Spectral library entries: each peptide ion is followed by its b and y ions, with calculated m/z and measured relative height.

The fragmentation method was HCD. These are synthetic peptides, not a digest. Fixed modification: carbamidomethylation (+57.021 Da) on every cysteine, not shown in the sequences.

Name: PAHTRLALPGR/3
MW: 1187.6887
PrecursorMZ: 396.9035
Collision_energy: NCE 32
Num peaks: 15
165.100 4 y3(2+)
169.097 7 b2
175.119 19 y1
232.140 2 y2
282.156 4 b5(2+)
329.193 27 y3
338.698 3 b6(2+)
374.217 5 b7(2+)
391.753 4 y7(2+)
430.759 2 b8(2+)
442.277 39 y4
510.807 66 y9(2+)
513.314 8 y5
546.325 100 y10(2+)
626.398 9 y6

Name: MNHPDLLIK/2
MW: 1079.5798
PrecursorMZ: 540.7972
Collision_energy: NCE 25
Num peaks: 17
147.113 25 y1
246.091 17 b2
260.197 12 y2
373.281 3 y3
383.150 61 b3
411.202 2 b7(2+)
418.255 100 y7(2+)
475.277 23 y8(2+)
486.365 12 y4
595.229 8 b5
601.392 3 y5
698.445 97 y6
708.313 6 b6
821.397 23 b7
835.504 28 y7
934.482 21 b8
949.547 6 y8

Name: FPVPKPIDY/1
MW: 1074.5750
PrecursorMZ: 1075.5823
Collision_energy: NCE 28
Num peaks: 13
245.128 6 b2
297.108 1 y2
344.197 4 b3
441.250 4 b4
507.245 53 y4
569.345 23 b5
635.340 4 y5
666.397 1 b6
732.393 100 y6
779.481 10 b7
831.461 7 y7
894.508 18 b8
928.514 5 y8

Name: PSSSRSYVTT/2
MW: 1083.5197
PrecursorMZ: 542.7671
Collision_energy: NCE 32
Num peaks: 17
120.066 35 y1
185.092 27 b2
221.113 50 y2
272.124 1 b3
301.648 4 b6(2+)
383.180 57 b7(2+)
432.714 33 b8(2+)
483.245 22 y4
515.257 6 b5
602.289 8 b6
726.378 2 y6
765.353 77 b7
813.410 7 y7
864.421 97 b8
900.442 54 y8
965.469 20 b9
987.474 100 y9

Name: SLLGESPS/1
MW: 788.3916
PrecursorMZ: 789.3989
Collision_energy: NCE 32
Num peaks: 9
201.123 52 b2
203.103 100 y2
290.135 48 y3
314.207 19 b3
371.229 10 b4
476.199 3 y5
500.271 10 b5
587.304 10 b6
589.283 7 y6

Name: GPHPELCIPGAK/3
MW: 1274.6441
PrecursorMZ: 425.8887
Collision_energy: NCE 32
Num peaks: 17
147.113 11 y1
155.081 13 b2
186.616 17 y4(2+)
218.150 13 y2
259.622 2 b5(2+)
275.171 27 y3
292.140 16 b3
316.164 5 b6(2+)
372.224 100 y4
389.193 1 b4
396.179 4 b7(2+)
485.308 9 y5
518.236 14 b5
631.320 27 b6
645.339 5 y6
791.350 28 b7
904.435 2 b8

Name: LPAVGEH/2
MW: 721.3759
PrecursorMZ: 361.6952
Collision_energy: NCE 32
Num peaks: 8
156.077 100 y1
211.144 7 b2
285.119 8 y2
305.153 60 y6(2+)
342.141 39 y3
441.209 48 y4
512.246 65 y5
609.299 18 y6

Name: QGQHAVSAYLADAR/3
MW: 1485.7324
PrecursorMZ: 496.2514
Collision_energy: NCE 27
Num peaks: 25
175.119 3 y1
216.614 1 y4(2+)
226.106 2 b4(2+)
246.156 75 y2
261.625 5 b5(2+)
273.156 11 y5(2+)
311.159 4 b6(2+)
354.687 12 y6(2+)
361.183 25 y3
390.193 11 b8(2+)
432.220 100 y4
451.205 2 b4
471.725 7 b9(2+)
522.242 7 b5
528.267 2 b10(2+)
545.304 81 y5
587.304 2 y11(2+)
621.310 8 b6
651.333 3 y12(2+)
679.844 3 y13(2+)
708.367 36 y6
779.379 40 b8
866.437 21 y8
942.443 21 b9
965.505 3 y9

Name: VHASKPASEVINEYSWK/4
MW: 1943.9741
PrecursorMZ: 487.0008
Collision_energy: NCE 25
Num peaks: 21
147.113 12 y1
237.135 15 b2
292.147 4 y4(2+)
308.172 4 b3
333.192 7 y2
413.690 4 y6(2+)
420.224 52 y3
454.235 22 b9(2+)
454.905 1 b13(3+)
503.769 100 b10(2+)
523.299 1 b5
560.311 28 b11(2+)
583.287 34 y4
584.288 10 y9(2+)
617.333 15 b12(2+)
681.854 13 b13(2+)
691.389 1 b7
712.330 16 y5
826.373 22 y6
907.463 3 b9
1006.532 4 b10

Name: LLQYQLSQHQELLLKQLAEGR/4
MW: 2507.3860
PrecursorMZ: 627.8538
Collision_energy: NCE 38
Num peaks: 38
175.119 17 y1
181.095 19 y3(2+)
227.175 38 b2
232.140 59 y2
337.185 2 y6(2+)
355.234 11 b3
361.183 16 y3
401.233 16 y7(2+)
432.220 58 y4
457.775 6 y8(2+)
512.295 2 y13(3+)
514.317 3 y9(2+)
518.297 1 b4
545.304 74 y5
570.859 5 y10(2+)
583.992 4 y15(3+)
621.686 2 y16(3+)
635.380 2 y11(2+)
646.356 2 b5
673.363 100 y6
699.409 9 y12(2+)
718.727 2 y18(3+)
759.440 4 b6
767.939 30 y13(2+)
801.458 68 y7
831.968 2 y14(2+)
875.484 20 y15(2+)
914.542 43 y8
932.026 13 y16(2+)
996.055 2 y17(2+)
1027.626 24 y9
1077.587 7 y18(2+)
1140.710 15 y10
1269.753 20 y11
1368.691 2 b11
1397.811 17 y12
1481.775 1 b12
1534.870 5 y13

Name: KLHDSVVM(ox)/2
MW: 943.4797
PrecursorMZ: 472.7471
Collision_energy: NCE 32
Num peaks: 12
166.053 100 y1
242.186 4 b2
265.122 33 y2
291.156 2 b5(2+)
340.690 7 b6(2+)
379.245 7 b3
390.224 5 b7(2+)
494.272 7 b4
581.304 8 b5
680.373 38 b6
703.308 3 y6
779.441 22 b7

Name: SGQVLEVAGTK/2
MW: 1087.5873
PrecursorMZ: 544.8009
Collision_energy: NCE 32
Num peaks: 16
145.061 24 b2
147.113 5 y1
248.160 5 y2
273.119 68 b3
305.182 21 y3
359.211 3 y7(2+)
372.188 16 b4
376.219 29 y4
475.287 27 y5
485.272 2 b5
604.330 46 y6
614.314 1 b6
717.414 100 y7
816.483 59 y8
944.541 3 y9
1001.563 2 y10

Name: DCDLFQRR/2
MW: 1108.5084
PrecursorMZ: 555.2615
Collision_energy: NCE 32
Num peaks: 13
175.119 14 y1
276.065 11 b2
303.677 2 y4(2+)
360.219 62 y5(2+)
391.092 17 b3
417.733 6 y6(2+)
459.279 1 y3
497.748 100 y7(2+)
504.176 4 b4
606.347 2 y4
651.244 1 b5
834.458 1 y6
935.404 5 b7

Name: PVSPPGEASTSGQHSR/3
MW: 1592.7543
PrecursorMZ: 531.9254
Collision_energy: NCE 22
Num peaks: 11
197.128 21 b2
284.160 14 b3
465.723 3 y9(2+)
584.290 4 y5
607.281 6 y12(2+)
655.808 36 y13(2+)
664.330 3 b7
671.322 3 y6
699.324 100 y14(2+)
748.858 7 y15(2+)
772.370 1 y7